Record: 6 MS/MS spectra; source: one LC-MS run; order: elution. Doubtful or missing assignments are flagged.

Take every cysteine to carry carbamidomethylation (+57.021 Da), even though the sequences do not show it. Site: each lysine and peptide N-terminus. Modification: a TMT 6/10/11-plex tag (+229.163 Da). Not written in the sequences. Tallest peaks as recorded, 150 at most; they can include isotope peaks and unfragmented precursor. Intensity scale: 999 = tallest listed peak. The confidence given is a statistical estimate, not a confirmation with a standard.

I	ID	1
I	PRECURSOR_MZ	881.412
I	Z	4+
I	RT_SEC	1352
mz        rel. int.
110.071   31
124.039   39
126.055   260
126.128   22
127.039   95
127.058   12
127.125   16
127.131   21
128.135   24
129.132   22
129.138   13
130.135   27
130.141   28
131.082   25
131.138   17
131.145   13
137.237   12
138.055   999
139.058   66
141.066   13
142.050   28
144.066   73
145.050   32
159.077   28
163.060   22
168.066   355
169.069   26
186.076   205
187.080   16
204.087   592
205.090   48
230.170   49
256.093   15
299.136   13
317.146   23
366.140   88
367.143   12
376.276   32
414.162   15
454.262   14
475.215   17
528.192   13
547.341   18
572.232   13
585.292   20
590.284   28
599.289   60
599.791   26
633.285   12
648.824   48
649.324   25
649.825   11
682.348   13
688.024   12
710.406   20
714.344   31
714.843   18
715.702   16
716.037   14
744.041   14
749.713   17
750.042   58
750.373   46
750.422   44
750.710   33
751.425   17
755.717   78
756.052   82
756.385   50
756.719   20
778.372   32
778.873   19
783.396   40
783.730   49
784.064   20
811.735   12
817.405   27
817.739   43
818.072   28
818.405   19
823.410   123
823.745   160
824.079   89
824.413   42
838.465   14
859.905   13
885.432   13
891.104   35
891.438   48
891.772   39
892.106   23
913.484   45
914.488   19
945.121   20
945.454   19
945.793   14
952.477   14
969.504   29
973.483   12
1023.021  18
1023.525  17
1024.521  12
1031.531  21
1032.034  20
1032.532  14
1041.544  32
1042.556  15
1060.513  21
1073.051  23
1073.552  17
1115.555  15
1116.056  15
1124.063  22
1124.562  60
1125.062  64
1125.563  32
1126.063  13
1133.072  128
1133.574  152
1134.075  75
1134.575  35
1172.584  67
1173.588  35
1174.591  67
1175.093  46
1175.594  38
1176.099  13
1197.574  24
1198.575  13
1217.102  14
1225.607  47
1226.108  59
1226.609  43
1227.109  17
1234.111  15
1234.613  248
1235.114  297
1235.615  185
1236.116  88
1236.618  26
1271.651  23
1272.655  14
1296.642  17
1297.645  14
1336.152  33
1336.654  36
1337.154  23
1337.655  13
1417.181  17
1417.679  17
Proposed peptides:
- SHTNTSHVMQYGNK plus an N-glycan near 1461 Da; its composition is open, 0.90
Peak labels: 110.071 [imm(H)]; 126.128 [tag reporter]; 127.125 [tag reporter]; 127.131 [tag reporter]; 128.135 [tag reporter]; 129.132 [tag reporter]; 129.138 [tag reporter]; 130.135 [tag reporter]; 130.141 [tag reporter]; 131.138 [tag reporter]; 131.145 [tag reporter]; 138.055 [HexNAc fragment oxonium]; 139.058 [HexNAc fragment oxonium isotope]; 144.066 [HexNAc fragment oxonium]; 168.066 [HexNAc-2H2O oxonium]; 169.069 [HexNAc-2H2O oxonium isotope]; 186.076 [HexNAc-H2O oxonium]; 187.080 [HexNAc-H2O oxonium isotope]; 204.087 [HexNAc oxonium]; 205.090 [HexNAc oxonium isotope]; 230.170 [cleaved tag]; 299.136 [TNT-H2O internal]; 317.146 [TNT internal]; 366.140 [HexHexNAc oxonium]; 367.143 [HexHexNAc oxonium isotope]; 376.276 [y1+]; 454.262 [b2+]; 528.192 [Hex2HexNAc oxonium]; 547.341 [y3+]; 688.024 [Y0+++]; 710.406 [y4+]; 755.717 [Y1+++]; 756.052 [Y1+++ isotope]; 756.385 [Y1+++ 2nd isotope]; 756.719 [Y1+++ 3rd isotope]; 823.410 [Y2+++]; 823.745 [Y2+++ isotope]; 824.079 [Y2+++ 2nd isotope]; 824.413 [Y2+++ 3rd isotope]; 838.465 [y5+]; 952.477 [y6-NH3+]; 969.504 [y6+]; 1031.531 [Y0++]; 1032.034 [Y0++ isotope]; 1032.532 [Y0++ 2nd isotope]; 1133.072 [Y1++]; 1133.574 [Y1++ isotope]; 1134.075 [Y1++ 2nd isotope]; 1134.575 [Y1++ 3rd isotope]; 1234.613 [Y2++]; 1235.114 [Y2++ isotope]; 1235.615 [Y2++ 2nd isotope]; 1236.116 [Y2++ 3rd isotope]

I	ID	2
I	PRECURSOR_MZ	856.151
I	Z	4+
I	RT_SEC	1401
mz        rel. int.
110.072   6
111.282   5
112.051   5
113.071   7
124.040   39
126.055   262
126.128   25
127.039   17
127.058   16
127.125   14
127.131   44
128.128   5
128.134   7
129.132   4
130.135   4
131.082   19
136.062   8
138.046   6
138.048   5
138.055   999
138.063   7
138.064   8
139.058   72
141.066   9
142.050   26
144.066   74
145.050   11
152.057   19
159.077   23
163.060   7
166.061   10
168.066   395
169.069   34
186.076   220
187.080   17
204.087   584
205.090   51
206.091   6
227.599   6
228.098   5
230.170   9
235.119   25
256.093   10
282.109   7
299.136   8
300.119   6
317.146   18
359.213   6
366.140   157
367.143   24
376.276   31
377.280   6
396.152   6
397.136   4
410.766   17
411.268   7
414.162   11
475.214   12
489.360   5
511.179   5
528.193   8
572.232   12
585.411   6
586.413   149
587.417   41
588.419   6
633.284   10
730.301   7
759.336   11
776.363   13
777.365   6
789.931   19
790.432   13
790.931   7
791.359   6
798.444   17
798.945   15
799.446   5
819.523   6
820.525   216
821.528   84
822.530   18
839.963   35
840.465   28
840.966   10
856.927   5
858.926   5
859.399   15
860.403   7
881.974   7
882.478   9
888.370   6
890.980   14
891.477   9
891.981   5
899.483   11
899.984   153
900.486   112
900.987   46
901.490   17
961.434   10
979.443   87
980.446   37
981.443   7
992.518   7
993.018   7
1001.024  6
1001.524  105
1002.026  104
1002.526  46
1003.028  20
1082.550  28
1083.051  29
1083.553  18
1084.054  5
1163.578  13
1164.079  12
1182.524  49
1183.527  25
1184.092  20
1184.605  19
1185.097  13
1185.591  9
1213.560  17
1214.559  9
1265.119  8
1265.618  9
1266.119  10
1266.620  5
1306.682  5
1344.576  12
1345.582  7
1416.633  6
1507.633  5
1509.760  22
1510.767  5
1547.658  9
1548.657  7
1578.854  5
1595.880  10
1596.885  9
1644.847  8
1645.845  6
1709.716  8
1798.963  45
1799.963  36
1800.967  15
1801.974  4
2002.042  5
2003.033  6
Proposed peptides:
- ENSTDPHPIK with an N-glycan of about 1826 Da, composition not settled, 0.90
Peak labels: 126.128 [tag reporter]; 127.125 [tag reporter]; 127.131 [tag reporter]; 128.128 [tag reporter]; 128.134 [tag reporter]; 129.132 [tag reporter]; 130.135 [tag reporter]; 138.055 [HexNAc fragment oxonium]; 139.058 [HexNAc fragment oxonium isotope]; 144.066 [HexNAc fragment oxonium]; 168.066 [HexNAc-2H2O oxonium]; 169.069 [HexNAc-2H2O oxonium isotope]; 186.076 [HexNAc-H2O oxonium]; 187.080 [HexNAc-H2O oxonium isotope]; 204.087 [HexNAc oxonium]; 205.090 [HexNAc oxonium isotope]; 206.091 [HexNAc oxonium 2nd isotope]; 230.170 [cleaved tag]; 235.119 [PH internal]; 366.140 [HexHexNAc oxonium]; 367.143 [HexHexNAc oxonium isotope]; 376.276 [y1+]; 377.280 [y1+ isotope]; 410.766 [y5++]; 411.268 [y5++ isotope]; 586.413 [y3+]; 587.417 [y3+ isotope]; 588.419 [y3+ 2nd isotope]; 759.336 [b5-NH3+]; 776.363 [b5+]; 777.365 [b5+ isotope]; 798.444 [Y0++]; 798.945 [Y0++ isotope]; 799.446 [Y0++ 2nd isotope]; 820.525 [y5+]; 821.528 [y5+ isotope]; 822.530 [y5+ 2nd isotope]; 899.984 [Y1++]; 900.486 [Y1++ isotope]; 900.987 [Y1++ 2nd isotope]; 901.490 [Y1++ 3rd isotope]; 1001.524 [Y2++]; 1002.026 [Y2++ isotope]; 1002.526 [Y2++ 2nd isotope]; 1003.028 [Y2++ 3rd isotope]; 1082.550 [Y3++]; 1083.051 [Y3++ isotope]; 1083.553 [Y3++ 2nd isotope]; 1084.054 [Y3++ 3rd isotope]; 1163.578 [Y4++]; 1164.079 [Y4++ isotope]; 1595.880 [Y0+]; 1596.885 [Y0+ isotope]; 1798.963 [Y1+]; 1799.963 [Y1+ isotope]; 1800.967 [Y1+ 2nd isotope]; 1801.974 [Y1+ 3rd isotope]

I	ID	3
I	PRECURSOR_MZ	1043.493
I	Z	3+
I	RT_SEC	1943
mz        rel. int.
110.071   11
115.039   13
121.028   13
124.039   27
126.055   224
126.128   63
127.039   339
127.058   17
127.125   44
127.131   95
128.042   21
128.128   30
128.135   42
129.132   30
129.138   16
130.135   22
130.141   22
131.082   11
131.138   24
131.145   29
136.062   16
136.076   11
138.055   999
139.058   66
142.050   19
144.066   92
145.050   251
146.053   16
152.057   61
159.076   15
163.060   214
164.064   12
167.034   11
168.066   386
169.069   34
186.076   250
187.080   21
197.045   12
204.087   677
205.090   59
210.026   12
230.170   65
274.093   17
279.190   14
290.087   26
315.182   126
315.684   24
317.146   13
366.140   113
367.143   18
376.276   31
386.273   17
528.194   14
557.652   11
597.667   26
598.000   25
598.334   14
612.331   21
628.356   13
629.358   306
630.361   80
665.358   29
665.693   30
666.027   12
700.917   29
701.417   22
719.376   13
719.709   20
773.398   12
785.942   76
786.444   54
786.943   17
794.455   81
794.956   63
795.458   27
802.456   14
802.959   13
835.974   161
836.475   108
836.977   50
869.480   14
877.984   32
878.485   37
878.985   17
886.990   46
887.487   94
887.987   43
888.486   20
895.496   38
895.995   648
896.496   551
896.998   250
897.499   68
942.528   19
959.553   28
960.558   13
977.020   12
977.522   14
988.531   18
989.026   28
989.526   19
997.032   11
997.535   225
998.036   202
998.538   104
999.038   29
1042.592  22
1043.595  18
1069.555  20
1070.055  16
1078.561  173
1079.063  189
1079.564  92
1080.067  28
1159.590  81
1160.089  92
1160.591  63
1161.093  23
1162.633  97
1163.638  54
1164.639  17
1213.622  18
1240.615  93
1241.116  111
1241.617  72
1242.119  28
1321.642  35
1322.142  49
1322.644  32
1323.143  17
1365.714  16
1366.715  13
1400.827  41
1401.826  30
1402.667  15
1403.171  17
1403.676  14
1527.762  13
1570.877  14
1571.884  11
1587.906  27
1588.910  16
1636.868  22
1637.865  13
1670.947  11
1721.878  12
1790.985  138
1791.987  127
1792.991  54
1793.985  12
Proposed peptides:
- RQDPVSWNK carrying about 1541 Da of N-glycan of unsettled composition, 0.90
Peak labels: 126.128 [tag reporter]; 127.125 [tag reporter]; 127.131 [tag reporter]; 128.128 [tag reporter]; 128.135 [tag reporter]; 129.132 [tag reporter]; 129.138 [tag reporter]; 130.135 [tag reporter]; 130.141 [tag reporter]; 131.138 [tag reporter]; 131.145 [tag reporter]; 138.055 [HexNAc fragment oxonium]; 139.058 [HexNAc fragment oxonium isotope]; 144.066 [HexNAc fragment oxonium]; 168.066 [HexNAc-2H2O oxonium]; 169.069 [HexNAc-2H2O oxonium isotope]; 186.076 [HexNAc-H2O oxonium]; 187.080 [HexNAc-H2O oxonium isotope]; 204.087 [HexNAc oxonium]; 205.090 [HexNAc oxonium isotope]; 230.170 [cleaved tag]; 315.182 [b3++]; 315.684 [b3++ isotope]; 366.140 [HexHexNAc oxonium]; 367.143 [HexHexNAc oxonium isotope]; 376.276 [y1+]; 386.273 [b1+]; 528.194 [Hex2HexNAc oxonium]; 597.667 [Y1+++]; 598.000 [Y1+++ isotope]; 598.334 [Y1+++ 2nd isotope]; 612.331 [b3-NH3+]; 629.358 [b3+]; 630.361 [b3+ isotope]; 665.358 [Y2+++]; 665.693 [Y2+++ isotope]; 666.027 [Y2+++ 2nd isotope]; 719.376 [Y3+++]; 719.709 [Y3+++ isotope]; 773.398 [Y4+++]; 794.455 [Y0++]; 794.956 [Y0++ isotope]; 795.458 [Y0++ 2nd isotope]; 895.995 [Y1++]; 896.496 [Y1++ isotope]; 896.998 [Y1++ 2nd isotope]; 897.499 [Y1++ 3rd isotope]; 942.528 [y6-NH3+]; 959.553 [y6+]; 960.558 [y6+ isotope]; 997.535 [Y2++]; 998.036 [Y2++ isotope]; 998.538 [Y2++ 2nd isotope]; 999.038 [Y2++ 3rd isotope]; 1078.561 [Y3++]; 1079.063 [Y3++ isotope]; 1079.564 [Y3++ 2nd isotope]; 1080.067 [Y3++ 3rd isotope]; 1159.590 [Y4++]; 1160.089 [Y4++ isotope]; 1160.591 [Y4++ 2nd isotope]; 1161.093 [Y4++ 3rd isotope]; 1240.615 [Y5++]; 1241.116 [Y5++ isotope]; 1241.617 [Y5++ 2nd isotope]; 1242.119 [Y5++ 3rd isotope]; 1587.906 [Y0+]; 1588.910 [Y0+ isotope]; 1790.985 [Y1+]; 1791.987 [Y1+ isotope]; 1792.991 [Y1+ 2nd isotope]; 1793.985 [Y1+ 3rd isotope]

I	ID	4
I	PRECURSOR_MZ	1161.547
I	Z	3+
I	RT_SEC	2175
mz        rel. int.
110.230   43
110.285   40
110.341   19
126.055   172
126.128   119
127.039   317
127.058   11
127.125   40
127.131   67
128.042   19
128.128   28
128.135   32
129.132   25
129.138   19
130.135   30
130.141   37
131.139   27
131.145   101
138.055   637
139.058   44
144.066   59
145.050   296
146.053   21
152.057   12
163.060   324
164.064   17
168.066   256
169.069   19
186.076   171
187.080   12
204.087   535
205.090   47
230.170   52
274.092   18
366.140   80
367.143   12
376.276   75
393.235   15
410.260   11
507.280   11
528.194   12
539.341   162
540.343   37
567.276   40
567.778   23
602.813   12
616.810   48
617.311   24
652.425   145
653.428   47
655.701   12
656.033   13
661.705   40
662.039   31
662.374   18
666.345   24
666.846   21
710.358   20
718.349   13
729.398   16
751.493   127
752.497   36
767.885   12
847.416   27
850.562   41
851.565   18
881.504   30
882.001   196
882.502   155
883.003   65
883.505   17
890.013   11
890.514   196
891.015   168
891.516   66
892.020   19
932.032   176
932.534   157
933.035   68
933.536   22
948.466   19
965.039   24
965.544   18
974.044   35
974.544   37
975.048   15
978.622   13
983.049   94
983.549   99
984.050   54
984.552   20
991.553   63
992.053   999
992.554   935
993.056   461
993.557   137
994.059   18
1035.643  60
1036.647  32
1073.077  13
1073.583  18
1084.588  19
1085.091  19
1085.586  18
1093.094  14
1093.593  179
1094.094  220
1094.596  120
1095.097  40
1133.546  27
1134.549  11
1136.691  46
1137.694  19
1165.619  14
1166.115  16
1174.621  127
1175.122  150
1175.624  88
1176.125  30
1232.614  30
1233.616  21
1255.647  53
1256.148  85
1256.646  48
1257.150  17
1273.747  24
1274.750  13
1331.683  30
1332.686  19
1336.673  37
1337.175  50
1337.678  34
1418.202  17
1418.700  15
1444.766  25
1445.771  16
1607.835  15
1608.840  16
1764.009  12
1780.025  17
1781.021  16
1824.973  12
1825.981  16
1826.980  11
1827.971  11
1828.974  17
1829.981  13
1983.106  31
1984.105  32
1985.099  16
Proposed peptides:
- YNHTGQVVIYK carrying about 1703 Da of N-glycan of unsettled composition, 0.90
Peak labels: 126.128 [tag reporter]; 127.125 [tag reporter]; 127.131 [tag reporter]; 128.128 [tag reporter]; 128.135 [tag reporter]; 129.132 [tag reporter]; 129.138 [tag reporter]; 130.135 [tag reporter]; 130.141 [tag reporter]; 131.139 [tag reporter]; 131.145 [tag reporter]; 138.055 [HexNAc fragment oxonium]; 139.058 [HexNAc fragment oxonium isotope]; 144.066 [HexNAc fragment oxonium]; 168.066 [HexNAc-2H2O oxonium]; 169.069 [HexNAc-2H2O oxonium isotope]; 186.076 [HexNAc-H2O oxonium]; 187.080 [HexNAc-H2O oxonium isotope]; 204.087 [HexNAc oxonium]; 205.090 [HexNAc oxonium isotope]; 230.170 [cleaved tag]; 366.140 [HexHexNAc oxonium]; 367.143 [HexHexNAc oxonium isotope]; 376.276 [y1+]; 393.235 [b1+]; 507.280 [b2+]; 528.194 [Hex2HexNAc oxonium]; 539.341 [y2+]; 540.343 [y2+ isotope]; 652.425 [y3+]; 653.428 [y3+ isotope]; 661.705 [Y1+++]; 662.039 [Y1+++ isotope]; 662.374 [Y1+++ 2nd isotope]; 729.398 [Y2+++]; 751.493 [y4+]; 752.497 [y4+ isotope]; 850.562 [y5+]; 851.565 [y5+ isotope]; 890.514 [Y0++]; 891.015 [Y0++ isotope]; 891.516 [Y0++ 2nd isotope]; 892.020 [Y0++ 3rd isotope]; 978.622 [y6+]; 992.053 [Y1++]; 992.554 [Y1++ isotope]; 993.056 [Y1++ 2nd isotope]; 993.557 [Y1++ 3rd isotope]; 1035.643 [y7+]; 1036.647 [y7+ isotope]; 1093.593 [Y2++]; 1094.094 [Y2++ isotope]; 1094.596 [Y2++ 2nd isotope]; 1095.097 [Y2++ 3rd isotope]; 1136.691 [y8+]; 1137.694 [y8+ isotope]; 1174.621 [Y3++]; 1175.122 [Y3++ isotope]; 1175.624 [Y3++ 2nd isotope]; 1176.125 [Y3++ 3rd isotope]; 1255.647 [Y4++]; 1256.148 [Y4++ isotope]; 1256.646 [Y4++ 2nd isotope]; 1257.150 [Y4++ 3rd isotope]; 1273.747 [y9+]; 1274.750 [y9+ isotope]; 1336.673 [Y5++]; 1337.175 [Y5++ isotope]; 1337.678 [Y5++ 2nd isotope]; 1780.025 [Y0+]; 1781.021 [Y0+ isotope]; 1983.106 [Y1+]; 1984.105 [Y1+ isotope]; 1985.099 [Y1+ 2nd isotope]

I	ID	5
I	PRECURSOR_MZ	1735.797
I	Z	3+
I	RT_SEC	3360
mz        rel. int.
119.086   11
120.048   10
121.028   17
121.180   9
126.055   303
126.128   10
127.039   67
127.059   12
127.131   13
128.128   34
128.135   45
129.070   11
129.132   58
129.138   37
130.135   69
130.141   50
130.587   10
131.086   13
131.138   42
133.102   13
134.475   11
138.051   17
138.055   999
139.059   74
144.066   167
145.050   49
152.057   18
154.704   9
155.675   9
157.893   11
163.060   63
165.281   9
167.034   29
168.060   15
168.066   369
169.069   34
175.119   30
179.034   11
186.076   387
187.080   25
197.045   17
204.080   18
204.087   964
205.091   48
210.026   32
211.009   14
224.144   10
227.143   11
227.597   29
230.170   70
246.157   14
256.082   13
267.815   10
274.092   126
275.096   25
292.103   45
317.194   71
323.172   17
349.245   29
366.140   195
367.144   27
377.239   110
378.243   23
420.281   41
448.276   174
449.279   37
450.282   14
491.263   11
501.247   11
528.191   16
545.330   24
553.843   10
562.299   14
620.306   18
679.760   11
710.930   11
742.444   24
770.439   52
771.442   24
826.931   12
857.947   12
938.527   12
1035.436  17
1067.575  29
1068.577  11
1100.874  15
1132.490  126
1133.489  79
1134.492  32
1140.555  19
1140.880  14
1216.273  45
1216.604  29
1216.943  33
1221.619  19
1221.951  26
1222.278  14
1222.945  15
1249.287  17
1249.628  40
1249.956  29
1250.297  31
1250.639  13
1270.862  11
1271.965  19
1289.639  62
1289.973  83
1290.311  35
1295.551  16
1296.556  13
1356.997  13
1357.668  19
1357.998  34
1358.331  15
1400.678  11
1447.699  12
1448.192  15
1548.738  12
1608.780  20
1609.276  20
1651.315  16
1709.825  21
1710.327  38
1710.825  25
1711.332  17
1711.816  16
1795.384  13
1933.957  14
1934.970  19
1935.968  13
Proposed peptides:
- FAPPQPAEPWSSVKNATTYPPMCSQDAAR plus an N-glycan near 1541 Da; its composition is open, taking the precursor as the M+2 isotope peak, 0.90
Peak labels: 126.128 [tag reporter]; 127.131 [tag reporter]; 128.128 [tag reporter]; 128.135 [tag reporter]; 129.132 [tag reporter]; 129.138 [tag reporter]; 130.135 [tag reporter]; 130.141 [tag reporter]; 131.138 [tag reporter]; 138.055 [HexNAc fragment oxonium]; 139.059 [HexNAc fragment oxonium isotope]; 144.066 [HexNAc fragment oxonium]; 168.066 [HexNAc-2H2O oxonium]; 169.069 [HexNAc-2H2O oxonium isotope]; 175.119 [y1+]; 186.076 [HexNAc-H2O oxonium]; 187.080 [HexNAc-H2O oxonium isotope]; 204.087 [HexNAc oxonium]; 205.091 [HexNAc oxonium isotope]; 230.170 [cleaved tag]; 246.157 [y2+]; 317.194 [y3+]; 323.172 [PPQ internal]; 349.245 [a1+]; 366.140 [HexHexNAc oxonium]; 367.144 [HexHexNAc oxonium isotope]; 377.239 [b1+]; 378.243 [b1+ isotope]; 420.281 [a2+]; 448.276 [b2+]; 449.279 [b2+ isotope]; 450.282 [b2+ 2nd isotope]; 491.263 [PPQPA internal]; 528.191 [Hex2HexNAc oxonium]; 545.330 [b3+]; 620.306 [PPQPAE internal]; 742.444 [a5+]; 770.439 [b5+]; 771.442 [b5+ isotope]; 938.527 [b7+]; 1035.436 [y9+]; 1067.575 [b8+]; 1068.577 [b8+ isotope]; 1132.490 [y10+]; 1133.489 [y10+ isotope]; 1134.492 [y10+ 2nd isotope]; 1221.619 [Y0+++]; 1221.951 [Y0+++ isotope]; 1222.278 [Y0+++ 2nd isotope]; 1295.551 [y11+]; 1296.556 [y11+ isotope]; 1356.997 [Y2+++]

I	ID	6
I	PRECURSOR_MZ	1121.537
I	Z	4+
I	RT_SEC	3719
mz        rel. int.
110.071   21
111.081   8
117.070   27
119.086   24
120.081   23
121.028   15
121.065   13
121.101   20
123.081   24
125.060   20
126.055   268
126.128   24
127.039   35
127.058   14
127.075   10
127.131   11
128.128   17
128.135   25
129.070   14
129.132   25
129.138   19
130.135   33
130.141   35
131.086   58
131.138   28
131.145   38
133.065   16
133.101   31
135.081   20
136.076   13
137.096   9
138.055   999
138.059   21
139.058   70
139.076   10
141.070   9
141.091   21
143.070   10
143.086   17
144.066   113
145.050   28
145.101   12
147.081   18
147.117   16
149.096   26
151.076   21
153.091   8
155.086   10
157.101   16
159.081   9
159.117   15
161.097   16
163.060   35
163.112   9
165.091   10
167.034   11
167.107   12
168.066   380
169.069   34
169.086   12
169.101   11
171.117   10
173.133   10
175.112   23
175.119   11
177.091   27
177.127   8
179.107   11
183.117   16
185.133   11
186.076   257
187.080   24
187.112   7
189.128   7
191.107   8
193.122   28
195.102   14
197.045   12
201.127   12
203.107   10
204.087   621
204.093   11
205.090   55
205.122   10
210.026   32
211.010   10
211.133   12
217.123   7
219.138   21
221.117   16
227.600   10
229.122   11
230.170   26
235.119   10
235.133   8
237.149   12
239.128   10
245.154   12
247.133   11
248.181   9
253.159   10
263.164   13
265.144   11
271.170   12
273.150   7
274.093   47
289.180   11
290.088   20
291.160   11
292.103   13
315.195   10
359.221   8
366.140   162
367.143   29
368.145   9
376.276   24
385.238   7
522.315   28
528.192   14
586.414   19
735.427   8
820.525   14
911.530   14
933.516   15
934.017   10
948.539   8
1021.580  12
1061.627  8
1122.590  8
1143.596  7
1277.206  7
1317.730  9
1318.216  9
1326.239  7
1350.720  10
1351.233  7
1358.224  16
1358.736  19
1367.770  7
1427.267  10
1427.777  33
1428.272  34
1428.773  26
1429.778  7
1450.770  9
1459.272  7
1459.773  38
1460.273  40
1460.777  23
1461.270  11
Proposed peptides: unidentified

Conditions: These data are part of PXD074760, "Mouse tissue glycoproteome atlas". Material from Mus musculus was analysed. This study builds a tissue-resolved N-glycoproteome and proteome atlas of adult male and female C57BL/6N mice across 19 tissues to find sex-linked glycosylation differences. For each tissue, digests from five male and five female mice plus a pooled reference were TMT11plex-labelled, then analysed as HILIC-enriched glycopeptide and unenriched peptide fractions. RIPA lysis, acetone precipitation, reduction/alkylation, trypsin digestion, TMT11plex labelling per tissue (5 male, 5 female, pooled reference), ZIC-HILIC glycopeptide enrichment; nanoLC on Aurora column, Orbitrap Exploris 240, positive DDA, stepped HCD for glycopeptides. Recorded for this sample: strain: C57BL/6N; material: small intestine; extract: glycopeptide enriched (ZIC-HILIC); sex: 5 male and 5 female mice plus pooled reference in one TMT set. The proteins underwent trypsin digestion. MS/MS on Orbitrap Exploris 240, fragmentation by HCD.